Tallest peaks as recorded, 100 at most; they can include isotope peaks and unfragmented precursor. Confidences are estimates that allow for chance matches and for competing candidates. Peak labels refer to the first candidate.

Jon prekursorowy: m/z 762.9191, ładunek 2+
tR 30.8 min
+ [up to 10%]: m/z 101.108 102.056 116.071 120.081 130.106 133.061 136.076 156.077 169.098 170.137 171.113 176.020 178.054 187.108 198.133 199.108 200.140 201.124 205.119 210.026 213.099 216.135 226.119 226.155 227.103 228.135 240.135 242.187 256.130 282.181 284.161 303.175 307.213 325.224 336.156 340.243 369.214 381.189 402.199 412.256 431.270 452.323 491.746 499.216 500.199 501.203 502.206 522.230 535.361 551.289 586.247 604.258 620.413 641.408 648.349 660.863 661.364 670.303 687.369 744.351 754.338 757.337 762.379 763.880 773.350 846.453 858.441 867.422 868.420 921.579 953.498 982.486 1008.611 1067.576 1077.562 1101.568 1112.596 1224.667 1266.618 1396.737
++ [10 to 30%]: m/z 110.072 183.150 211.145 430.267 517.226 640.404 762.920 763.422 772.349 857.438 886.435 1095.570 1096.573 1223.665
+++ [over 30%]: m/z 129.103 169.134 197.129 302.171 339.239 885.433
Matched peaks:
m/z 205.119: y2 +VS
m/z 302.171: y3 +P
m/z 430.267: y4 +K
m/z 640.404: y6 +PI
m/z 921.579: y9 +PAL
m/z 1008.611: y10 +S
m/z 1396.737: y14
m/z 216.135: b2 +KS
m/z 402.199: b4 +GE
m/z 517.226: b5 +D
m/z 604.258: b6 +S
m/z 772.349: b8 +PA
m/z 885.433: b9 +L
m/z 982.486: b10 +P
m/z 491.746: b10^2+
m/z 1095.570: b11 +I
m/z 1223.665: b12 +K
m/z 660.863: b13^2+ +P
m/z 187.108: y2-H2O
m/z 284.161: y3-H2O
m/z 412.256: y4-H2O
m/z 199.108: b2-NH3
m/z 256.130: b3-NH3
m/z 499.216: b5-H2O
m/z 500.199: b5-NH3
m/z 586.247: b6-H2O
m/z 754.338: b8-H2O
m/z 867.422: b9-H2O
m/z 1077.562: b11-H2O
m/z 101.108: a1
m/z 744.351: a8
m/z 857.438: a9
m/z 1067.576: a11
m/z 762.920: parent^2+
m/z 169.098: internal PA
m/z 169.134: internal PV-CO
m/z 183.150: internal LP-CO
m/z 197.129: internal PV
m/z 211.145: internal LP
m/z 226.155: internal KP
m/z 242.187: internal IK
m/z 282.181: internal PAL
m/z 325.224: internal KPV
m/z 339.239: internal PIK
m/z 369.214: internal SPAL
m/z 452.323: internal LPIK
m/z 535.361: internal PIKPV
m/z 620.413: internal PALPIK
m/z 102.056: E immonium
m/z 170.137: internal PV-CO M+1
m/z 198.133: internal PV M+1
m/z 303.175: y3 M+1
m/z 340.243: internal PIK M+1
m/z 431.270: y4 M+1
m/z 641.408: y6 M+1
m/z 661.364: b13^2+ M+1
m/z 763.422: parent^2+ M+1
m/z 773.350: b8 M+1
m/z 858.441: a9 M+1
m/z 868.420: b9-H2O M+1
m/z 886.435: b9 M+1
m/z 1096.573: b11 M+1
m/z 1224.667: b12 M+1
Top hit: KSGEDSPALPIKPVS
Certainty: 99%
Other candidates: none in contention
Modified residues: none; Error: +2.7 ppm; Share of listed intensity explained: 74%; Protein's organism: Macrostomum lignano; Precursor neutral mass: 1523.824 Da

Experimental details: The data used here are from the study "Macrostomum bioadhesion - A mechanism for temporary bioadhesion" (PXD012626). The sample derives from Macrostomum lignano. Digestion: Lys-N. Mass spectrometer Q Exactive, fragmentation HCD.